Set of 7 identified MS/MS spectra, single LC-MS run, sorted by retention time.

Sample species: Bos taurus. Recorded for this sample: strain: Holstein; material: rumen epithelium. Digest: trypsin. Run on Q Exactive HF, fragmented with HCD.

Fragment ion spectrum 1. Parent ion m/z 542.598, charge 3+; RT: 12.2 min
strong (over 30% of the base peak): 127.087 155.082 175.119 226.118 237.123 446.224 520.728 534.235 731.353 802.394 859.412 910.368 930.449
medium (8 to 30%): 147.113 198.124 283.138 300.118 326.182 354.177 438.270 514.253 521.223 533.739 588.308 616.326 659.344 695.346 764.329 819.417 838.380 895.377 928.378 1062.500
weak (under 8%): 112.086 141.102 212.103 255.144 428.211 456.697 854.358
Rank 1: NNIHC(cam)NTIAPTAGSR
Posterior probability: 0.90
Runners-up: -
Monoisotopic mass: 1624.7740 Da; Measured neutral mass: 1624.772 Da
Peak assignments:
y1+: 175.119
y6+: 588.308
y7+: 659.344
b7+: 854.358
y5-H2O++: 237.123
imm(R-NH3): 112.086

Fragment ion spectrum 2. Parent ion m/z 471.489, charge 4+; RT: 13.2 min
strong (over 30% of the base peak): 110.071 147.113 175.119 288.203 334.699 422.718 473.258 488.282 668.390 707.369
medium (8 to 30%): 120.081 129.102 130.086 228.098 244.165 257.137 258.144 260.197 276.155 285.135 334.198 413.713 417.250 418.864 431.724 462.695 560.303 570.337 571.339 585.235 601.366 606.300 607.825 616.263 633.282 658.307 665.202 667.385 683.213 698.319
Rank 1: GRSEADHDKNATIAELR
Posterior probability: 0.90
Runners-up: -
Monoisotopic mass: 1881.9293 Da; Protein: Desmoplakin (DSP, E1BKT9); Position in protein: 1747-1763; Measured neutral mass: 1881.927 Da
Peak assignments:
y1+: 175.119
y2+: 288.203
y4+: 488.282
y5+: 601.366
b6+: 616.263
b12-NH3++: 633.282
imm(H): 110.071

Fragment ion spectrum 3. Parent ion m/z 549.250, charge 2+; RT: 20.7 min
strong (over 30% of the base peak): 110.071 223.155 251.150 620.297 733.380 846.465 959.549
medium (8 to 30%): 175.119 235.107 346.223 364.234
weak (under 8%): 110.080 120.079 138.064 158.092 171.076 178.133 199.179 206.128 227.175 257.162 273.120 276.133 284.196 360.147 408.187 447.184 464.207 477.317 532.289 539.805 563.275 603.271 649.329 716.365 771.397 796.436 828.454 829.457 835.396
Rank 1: DFGEGAINM(ox)K
Posterior probability: 0.90
Runners-up: -
Monoisotopic mass: 1096.4859 Da; Protein: Desmoglein 3 (DSG3, E1BM91); Position in protein: 765-774; Measured neutral mass: 1096.485 Da
Peak assignments:
y3+: 408.187
y6+: 649.329
y8+: 835.396
y8-CH4SO+: 771.397
a2+: 235.107
imm(F): 120.079
Likely interfering peptide: HLIIGVSSDR [z=2] - y1+ 175.119, b2+ 251.150, b3+ 364.234, y4+ 464.207, b4+ 477.317, y5+ 563.275, y6+ 620.297, y7+ 733.380, y8+ 846.465, y9+ 959.549

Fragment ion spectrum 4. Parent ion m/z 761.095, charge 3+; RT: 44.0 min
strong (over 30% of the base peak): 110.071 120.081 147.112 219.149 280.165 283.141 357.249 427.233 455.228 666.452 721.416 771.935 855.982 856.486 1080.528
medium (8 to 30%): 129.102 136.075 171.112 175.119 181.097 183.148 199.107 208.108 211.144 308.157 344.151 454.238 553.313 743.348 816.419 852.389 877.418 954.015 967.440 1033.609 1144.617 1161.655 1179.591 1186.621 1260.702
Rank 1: QPVFVPAPGQVQETHPVLPLK
Posterior probability: 0.90
Runners-up: -
Monoisotopic mass: 2280.2630 Da; Protein: Involucrin (IVL, A0ABI0P6Q9); Position in protein: 384-404; Measured neutral mass: 2280.263 Da
Peak assignments:
y1+: 147.112
y3+: 357.249
y6+: 666.452
y9+: 1033.609
y10+: 1161.655
y14++: 771.935
y16++: 855.982
y1-H2O+: 129.102
b2-H2O+: 208.108
b3-NH3+: 308.157
b4-H2O+: 454.238
b4-NH3+: 455.228
b5-H2O+: 553.313
b18-H2O++: 954.015
int LP-CO: 183.148
int LP: 211.144
int PGQ: 283.141
imm(H): 110.071
imm(F): 120.081
y16++ isotope: 856.486

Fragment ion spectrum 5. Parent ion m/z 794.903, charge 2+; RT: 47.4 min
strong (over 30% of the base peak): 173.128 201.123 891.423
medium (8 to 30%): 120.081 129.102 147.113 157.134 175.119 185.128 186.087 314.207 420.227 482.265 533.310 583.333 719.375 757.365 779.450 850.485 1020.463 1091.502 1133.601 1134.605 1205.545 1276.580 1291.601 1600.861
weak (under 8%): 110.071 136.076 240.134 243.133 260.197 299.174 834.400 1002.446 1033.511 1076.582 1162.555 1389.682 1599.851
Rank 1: AIIEEYLHLNDMK
Posterior probability: 0.99
Runners-up: -
Monoisotopic mass: 1587.7967 Da; Protein: Eukaryotic translation initiation factor 4 gamma 1 (EIF4G1, F1MX04); Position in protein: 1255-1267; Measured neutral mass: 1587.791 Da
Peak assignments:
y1+: 147.113
y6+: 757.365
y8+: 1033.511
y9+: 1162.555
y10+: 1291.601
b2+: 185.128
y1-H2O+: 129.102
a2+: 157.134
imm(H): 110.071
imm(Y): 136.076

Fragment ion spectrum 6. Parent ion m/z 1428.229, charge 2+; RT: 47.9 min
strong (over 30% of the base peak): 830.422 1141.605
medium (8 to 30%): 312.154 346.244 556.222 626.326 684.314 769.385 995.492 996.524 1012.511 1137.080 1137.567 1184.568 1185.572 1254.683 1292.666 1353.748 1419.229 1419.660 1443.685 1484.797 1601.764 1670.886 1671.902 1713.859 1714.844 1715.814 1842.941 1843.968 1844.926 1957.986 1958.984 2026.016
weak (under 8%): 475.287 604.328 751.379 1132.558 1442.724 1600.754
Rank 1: VATPVDWKNGDSVM(ox)VLPTVPEEEAKK
Posterior probability: 0.90
Runners-up: -
Monoisotopic mass: 2854.4423 Da; Protein: Peroxiredoxin-6 (A0ABI0P1I9); Position in protein: 175-200; Measured neutral mass: 2854.443 Da
Peak assignments:
y3+: 346.244
y4+: 475.287
y5+: 604.328
y7+: 830.422
y17+: 1844.926
y18+: 1958.984
y20++: 1137.080
b7+: 769.385
b19+: 2026.016
y21-H2O++: 1185.572
b7-H2O+: 751.379
p-H2O++: 1419.229
int PVD: 312.154
int PEEEA: 556.222
int PVDWK: 626.326
int PEEEAK: 684.314

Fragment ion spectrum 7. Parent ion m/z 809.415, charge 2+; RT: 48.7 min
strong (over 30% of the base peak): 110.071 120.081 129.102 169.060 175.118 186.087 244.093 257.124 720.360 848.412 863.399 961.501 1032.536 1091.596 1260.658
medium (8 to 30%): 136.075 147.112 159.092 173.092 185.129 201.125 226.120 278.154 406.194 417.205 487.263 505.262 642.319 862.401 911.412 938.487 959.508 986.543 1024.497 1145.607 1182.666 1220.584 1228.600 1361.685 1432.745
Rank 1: GQATDIAIQAEEIMK
Posterior probability: 0.99
Runners-up: -
Monoisotopic mass: 1616.8080 Da; Protein: ATP-dependent Clp protease proteolytic subunit, mitochondrial (CLPP, Q2KHU4); Position in protein: 182-196; Measured neutral mass: 1616.815 Da
Peak assignments:
y1+: 147.112
y2+: 278.154
y6+: 720.360
y7+: 848.412
y8+: 961.501
y9+: 1032.536
y10+: 1145.607
y11+: 1260.658
y12+: 1361.685
y13+: 1432.745
b2+: 186.087
b3+: 257.124
y1-H2O+: 129.102
b2-NH3+: 169.060
int AT: 173.092
int IA: 185.129
Likely interfering peptide: DQFGFINYEVGDSK [z=2] - b2+ 244.093, y4+ 406.194, y5+ 505.262, y8+ 911.412, y9+ 1024.497